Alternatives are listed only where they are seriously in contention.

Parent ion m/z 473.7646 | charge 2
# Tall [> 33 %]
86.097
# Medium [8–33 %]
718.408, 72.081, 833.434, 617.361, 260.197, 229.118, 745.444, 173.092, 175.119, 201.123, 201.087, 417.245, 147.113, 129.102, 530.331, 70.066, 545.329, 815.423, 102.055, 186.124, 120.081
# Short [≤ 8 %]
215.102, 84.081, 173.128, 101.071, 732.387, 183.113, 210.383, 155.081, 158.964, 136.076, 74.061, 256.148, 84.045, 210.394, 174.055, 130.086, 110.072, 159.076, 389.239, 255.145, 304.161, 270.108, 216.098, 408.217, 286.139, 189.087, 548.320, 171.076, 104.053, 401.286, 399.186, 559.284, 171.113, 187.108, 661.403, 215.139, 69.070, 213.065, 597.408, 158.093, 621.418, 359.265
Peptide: LDTSIIER
ID confidence: very high
Mods: none | Chemical formula: C40H71N11O15 | Theoretical neutral mass: 945.5131 Da | Precursor error: +1.6 ppm | Bonds covered: 7 of 7 | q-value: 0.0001 | Organism: Nitrososphaera viennensis | Order taken from the database: none
Marked peaks: 175.119 = y1 +R, 304.161 = y2 +E, 417.245 = y3 +I, 530.331 = y4 +I, 617.361 = y5 +S, 718.408 = y6 +T, 833.434 = y7 +D, 229.118 = b2 +LD, 158.093 = y1-17, 815.423 = y7-18, 408.217 = y7-18(2+), 399.186 = b4-18, 201.123 = a2, 171.076 = TS-18 internal, 189.087 = TS internal, 74.061 = immonium T, 84.045 = immonium E-18, 86.097 = immonium L/I, 102.055 = immonium E

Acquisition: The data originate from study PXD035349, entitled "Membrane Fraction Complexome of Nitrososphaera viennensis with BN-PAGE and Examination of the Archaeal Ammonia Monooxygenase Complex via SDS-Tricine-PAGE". The biological material was derived from Nitrososphaera viennensis EN76. Experimental condition: strain: EN76; material: membrane fraction; medium: freshwater medium with ammonium chloride and pyruvate; setting: continuous bioreactor culture; extract: n-dodecyl-beta-D-maltoside solubilised membrane proteins, gel bands. Cleavage enzyme: trypsin. The peptides were measured on Q Exactive HF. Fragment m/z values are singly charged equivalents where a charge could be assigned, and as recorded otherwise.